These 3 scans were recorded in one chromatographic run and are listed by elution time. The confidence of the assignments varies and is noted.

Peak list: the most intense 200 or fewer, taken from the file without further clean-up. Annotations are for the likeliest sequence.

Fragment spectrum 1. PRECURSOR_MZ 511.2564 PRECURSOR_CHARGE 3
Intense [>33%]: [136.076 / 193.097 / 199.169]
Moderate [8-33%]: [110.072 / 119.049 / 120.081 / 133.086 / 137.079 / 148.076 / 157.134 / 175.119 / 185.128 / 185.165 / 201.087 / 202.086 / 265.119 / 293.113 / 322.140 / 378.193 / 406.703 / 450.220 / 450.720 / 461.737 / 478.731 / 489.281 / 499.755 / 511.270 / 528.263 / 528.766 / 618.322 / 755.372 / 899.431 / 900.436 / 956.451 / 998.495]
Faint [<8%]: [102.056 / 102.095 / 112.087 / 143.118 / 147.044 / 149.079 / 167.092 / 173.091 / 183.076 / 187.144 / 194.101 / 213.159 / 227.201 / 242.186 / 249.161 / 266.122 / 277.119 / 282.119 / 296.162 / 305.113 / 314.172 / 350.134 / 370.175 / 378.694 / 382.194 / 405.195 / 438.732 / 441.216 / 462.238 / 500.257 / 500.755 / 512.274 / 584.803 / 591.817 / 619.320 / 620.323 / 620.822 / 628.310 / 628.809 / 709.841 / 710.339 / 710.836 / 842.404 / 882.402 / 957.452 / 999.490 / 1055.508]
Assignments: 175.119 (y1) | 489.281 (y4) | 618.322 (y5) | 755.372 (y6) | 378.193 (y6^2) | 842.404 (y7) | 899.431 (y8) | 450.220 (y8^2) | 998.495 (y9) | 499.755 (y9^2) | 591.817 (y11^2) | 350.134 (b2) | 882.402 (y8-17) | 441.216 (y8-18^2) | 322.140 (a2) | 282.119 (internal GSH) | 102.056 (immonium E) | 110.072 (immonium H) | 112.087 (immonium R-17) | 136.076 (immonium Y) | 137.079 (immonium Y+i) | 378.694 (y6^2+i) | 450.720 (y8^2+i) | 500.257 (y9^2+i) | 500.755 (y9^2+2i) | 619.320 (y5+i) | 620.323 (y5+2i) | 900.436 (y8+i)
Proposed peptides:
* YE[Carbamidomethyl]ALVGSHESNIR | unlikely, 35%
* [Carbamidomethyl]-YEALVGSHESNIR | unlikely, 25%
* YEALVGSH[Carbamidomethyl]ESNIR | unlikely, 10%
Measured neutral mass: 1530.747 Da

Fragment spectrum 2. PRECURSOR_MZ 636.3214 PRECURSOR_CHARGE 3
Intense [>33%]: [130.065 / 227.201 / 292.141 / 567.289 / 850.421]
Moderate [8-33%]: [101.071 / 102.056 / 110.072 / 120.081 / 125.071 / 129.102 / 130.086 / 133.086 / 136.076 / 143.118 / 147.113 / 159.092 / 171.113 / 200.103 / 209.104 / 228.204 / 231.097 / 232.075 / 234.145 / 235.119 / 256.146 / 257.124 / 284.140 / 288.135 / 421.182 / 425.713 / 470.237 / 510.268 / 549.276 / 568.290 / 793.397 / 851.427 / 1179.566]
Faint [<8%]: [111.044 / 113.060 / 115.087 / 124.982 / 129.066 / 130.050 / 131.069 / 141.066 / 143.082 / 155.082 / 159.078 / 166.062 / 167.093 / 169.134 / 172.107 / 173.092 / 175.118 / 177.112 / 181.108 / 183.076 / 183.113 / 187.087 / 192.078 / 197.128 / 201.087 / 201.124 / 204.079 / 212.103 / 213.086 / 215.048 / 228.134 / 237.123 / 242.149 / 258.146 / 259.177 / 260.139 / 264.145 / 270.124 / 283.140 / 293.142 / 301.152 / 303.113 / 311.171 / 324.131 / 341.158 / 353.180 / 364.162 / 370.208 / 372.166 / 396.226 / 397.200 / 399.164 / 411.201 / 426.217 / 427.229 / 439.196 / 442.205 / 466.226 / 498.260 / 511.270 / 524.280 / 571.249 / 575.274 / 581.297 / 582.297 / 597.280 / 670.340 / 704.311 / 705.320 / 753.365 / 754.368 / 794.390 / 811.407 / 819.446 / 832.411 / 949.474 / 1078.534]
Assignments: 147.113 (y1) | 470.237 (y3) | 567.289 (y4) | 753.365 (y5) | 850.421 (y6) | 425.713 (y6^2) | 949.474 (y7) | 1078.534 (y8) | 1179.566 (y9) | 171.113 (b2) | 242.149 (b3) | 370.208 (b4) | 129.102 (y1-18) | 130.086 (y1-17) | 258.146 (y2-18) | 130.065 (y2-17^2) | 549.276 (y4-18) | 832.411 (y6-18) | 581.297 (y9-18^2) | 353.180 (b4-17) | 524.280 (b6-18) | 811.407 (b8-18) | 143.118 (a2) | 257.124 (internal GAQ) | 283.140 (internal QAT-18) | 301.152 (internal QAT) | 421.182 (internal PH[Carbamidomethyl]E) | 575.274 (internal PWPH[Carbamidomethyl]) | 704.311 (internal PWPH[Carbamidomethyl]E) | 101.071 (immonium Q) | 102.056 (immonium E) | 110.072 (immonium H) | 159.092 (immonium W) | 426.217 (y6^2+i) | 568.290 (y4+i) | 705.320 (internal PWPH[Carbamidomethyl]E+i) | 754.368 (y5+i) | 851.427 (y6+i)
Proposed peptides:
* LGAQATWTEVPWPH[Carbamidomethyl]EK | likely, 70%
Measured neutral mass: 1905.942 Da

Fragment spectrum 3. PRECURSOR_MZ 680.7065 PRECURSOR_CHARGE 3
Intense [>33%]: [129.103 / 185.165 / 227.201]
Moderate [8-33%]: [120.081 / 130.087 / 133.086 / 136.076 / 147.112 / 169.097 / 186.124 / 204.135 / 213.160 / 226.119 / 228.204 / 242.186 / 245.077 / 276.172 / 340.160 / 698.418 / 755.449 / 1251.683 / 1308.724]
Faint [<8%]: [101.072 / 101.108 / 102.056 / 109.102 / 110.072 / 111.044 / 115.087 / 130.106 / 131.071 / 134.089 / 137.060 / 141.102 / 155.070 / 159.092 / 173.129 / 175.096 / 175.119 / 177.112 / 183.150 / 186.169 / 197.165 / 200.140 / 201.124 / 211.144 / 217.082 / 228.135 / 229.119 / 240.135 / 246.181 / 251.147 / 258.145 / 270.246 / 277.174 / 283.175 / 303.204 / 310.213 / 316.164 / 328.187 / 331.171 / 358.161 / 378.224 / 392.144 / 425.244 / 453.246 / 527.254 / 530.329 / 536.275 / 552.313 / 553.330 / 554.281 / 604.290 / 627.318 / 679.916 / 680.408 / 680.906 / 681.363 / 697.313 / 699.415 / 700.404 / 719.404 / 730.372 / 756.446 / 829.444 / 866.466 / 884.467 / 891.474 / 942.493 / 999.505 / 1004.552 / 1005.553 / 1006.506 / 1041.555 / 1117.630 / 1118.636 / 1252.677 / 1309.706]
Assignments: -
Proposed peptides: no reliable match
Measured neutral mass: 2039.098 Da

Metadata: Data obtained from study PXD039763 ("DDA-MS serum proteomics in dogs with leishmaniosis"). Biological source: Canis lupus familiaris. Pooled serum digested with trypsin, optionally ProteoMiner-enriched or SCX-fractionated (100, 200, 400 mM NH4HCO3); iRT peptides added; nanoLC 120 min gradient, Q Exactive Plus DDA Top10. The peptides result from digestion with trypsin.